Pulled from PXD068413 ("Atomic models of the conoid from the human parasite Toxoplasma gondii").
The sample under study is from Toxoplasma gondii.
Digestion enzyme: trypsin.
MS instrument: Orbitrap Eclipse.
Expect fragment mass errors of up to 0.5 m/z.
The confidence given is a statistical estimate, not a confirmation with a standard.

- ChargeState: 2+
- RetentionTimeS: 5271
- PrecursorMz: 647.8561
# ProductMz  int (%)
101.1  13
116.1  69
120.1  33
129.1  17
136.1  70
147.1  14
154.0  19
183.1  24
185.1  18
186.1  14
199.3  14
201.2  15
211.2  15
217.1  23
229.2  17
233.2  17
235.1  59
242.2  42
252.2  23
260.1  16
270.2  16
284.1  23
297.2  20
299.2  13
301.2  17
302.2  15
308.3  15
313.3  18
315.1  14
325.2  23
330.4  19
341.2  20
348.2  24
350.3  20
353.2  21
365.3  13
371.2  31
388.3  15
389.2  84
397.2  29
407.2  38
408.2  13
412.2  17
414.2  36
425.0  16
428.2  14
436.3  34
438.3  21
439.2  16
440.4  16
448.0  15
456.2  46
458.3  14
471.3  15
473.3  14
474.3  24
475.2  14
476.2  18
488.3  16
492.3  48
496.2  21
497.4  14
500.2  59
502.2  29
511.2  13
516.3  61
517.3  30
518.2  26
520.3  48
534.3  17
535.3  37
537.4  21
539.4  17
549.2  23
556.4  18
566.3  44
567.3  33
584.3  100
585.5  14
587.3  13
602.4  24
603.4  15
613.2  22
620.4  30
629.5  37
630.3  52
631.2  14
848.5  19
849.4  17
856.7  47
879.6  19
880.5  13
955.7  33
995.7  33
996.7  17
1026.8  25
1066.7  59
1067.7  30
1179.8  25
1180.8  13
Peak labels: a1 at 101.1 | y1 at 116.1 | imm. F at 120.1 | imm. Y at 136.1 | y2-H2O at 211.2 | y2 at 229.2 | b3-H2O at 297.2 | b3 at 315.1 | b4-NH3 at 397.2 | b4 at 414.2 | b8 at 848.5 | b9 at 995.7 | b9 isotope at 996.7 | b10 at 1066.7 | b10 isotope at 1067.7 | b11 at 1179.8 | b11 isotope at 1180.8
Ranked matches:
1. KGEVTLYGFALP 90%
PTMs: none
Calculated monoisotopic mass: 1293.6969 Da
Mass error: +0.6 ppm
Share of listed intensity explained: 20%
Cleavages seen: 6 of 11
From protein: Uncharacterized protein (TGME49_202760, S8F641)
Observed mass: 1293.698 Da
Order not fixed by the main ion series: K1-E3, T5-G8